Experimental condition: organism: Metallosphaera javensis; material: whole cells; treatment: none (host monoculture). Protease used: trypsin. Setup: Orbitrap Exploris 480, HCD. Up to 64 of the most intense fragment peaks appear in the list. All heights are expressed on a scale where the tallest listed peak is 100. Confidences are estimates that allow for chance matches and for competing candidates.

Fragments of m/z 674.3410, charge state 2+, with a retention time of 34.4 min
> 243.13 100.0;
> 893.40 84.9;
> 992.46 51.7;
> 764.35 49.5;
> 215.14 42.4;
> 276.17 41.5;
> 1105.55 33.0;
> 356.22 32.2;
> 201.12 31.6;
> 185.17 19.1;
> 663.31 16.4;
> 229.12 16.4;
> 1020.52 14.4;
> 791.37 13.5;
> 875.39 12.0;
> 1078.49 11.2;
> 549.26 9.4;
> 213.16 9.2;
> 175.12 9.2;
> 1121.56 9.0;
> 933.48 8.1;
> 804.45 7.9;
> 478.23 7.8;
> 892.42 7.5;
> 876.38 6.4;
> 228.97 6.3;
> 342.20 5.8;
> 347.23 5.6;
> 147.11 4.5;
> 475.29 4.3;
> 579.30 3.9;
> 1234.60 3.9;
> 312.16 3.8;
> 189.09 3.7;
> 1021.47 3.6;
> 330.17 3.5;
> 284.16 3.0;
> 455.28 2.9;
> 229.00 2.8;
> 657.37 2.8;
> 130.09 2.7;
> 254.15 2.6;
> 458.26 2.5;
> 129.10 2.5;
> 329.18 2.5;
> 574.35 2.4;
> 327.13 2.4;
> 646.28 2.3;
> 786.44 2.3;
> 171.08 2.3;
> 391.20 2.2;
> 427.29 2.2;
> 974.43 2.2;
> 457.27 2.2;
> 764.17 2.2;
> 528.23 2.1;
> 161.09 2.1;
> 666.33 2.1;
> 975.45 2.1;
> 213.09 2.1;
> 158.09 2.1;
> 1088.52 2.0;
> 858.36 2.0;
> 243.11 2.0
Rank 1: LELVETNASDTR
Match probability: 99%
Other contenders: none in contention
Modifications: none
Theoretical neutral mass: 1346.6678 Da
Precursor mass error: -0.2 ppm
Bond coverage: 11 of 11
Observed mass: 1346.667 Da
Interpreted peaks:
> 243.13 100.0 b2;
> 893.40 84.9 y8;
> 992.46 51.7 y9;
> 764.35 49.5 y7;
> 215.14 42.4 a2;
> 276.17 41.5 y2;
> 1105.55 33.0 y10;
> 356.22 32.2 b3;
> 201.12 31.6 internal VE-CO;
> 185.17 19.1 internal LV-CO;
> 663.31 16.4 y6;
> 229.12 16.4 internal VE;
> 1020.52 14.4 none;
> 791.37 13.5 none;
> 875.39 12.0 y8-H2O;
> 1078.49 11.2 none;
> 549.26 9.4 y5;
> 213.16 9.2 internal LV;
> 175.12 9.2 y1;
> 1121.56 9.0 none;
> 933.48 8.1 none;
> 804.45 7.9 none;
> 478.23 7.8 y4;
> 892.42 7.5 none;
> 876.38 6.4 none;
> 228.97 6.3 none;
> 342.20 5.8 internal ELV;
> 347.23 5.6 none;
> 147.11 4.5 none;
> 475.29 4.3 none;
> 579.30 3.9 none;
> 1234.60 3.9 y11;
> 312.16 3.8 internal VET-H2O;
> 189.09 3.7 none;
> 1021.47 3.6 none;
> 330.17 3.5 internal VET;
> 284.16 3.0 none;
> 455.28 2.9 b4;
> 229.00 2.8 none;
> 657.37 2.8 none;
> 130.09 2.7 none;
> 254.15 2.6 none;
> 458.26 2.5 none;
> 129.10 2.5 none;
> 329.18 2.5 none;
> 574.35 2.4 none;
> 327.13 2.4 none;
> 646.28 2.3 y6-NH3;
> 786.44 2.3 none;
> 171.08 2.3 none;
> 391.20 2.2 y3;
> 427.29 2.2 a4;
> 974.43 2.2 none;
> 457.27 2.2 none;
> 764.17 2.2 none;
> 528.23 2.1 none;
> 161.09 2.1 none;
> 666.33 2.1 none;
> 975.45 2.1 none;
> 213.09 2.1 none;
> 158.09 2.1 y1-NH3;
> 1088.52 2.0 y10-NH3;
> 858.36 2.0 none;
> 243.11 2.0 none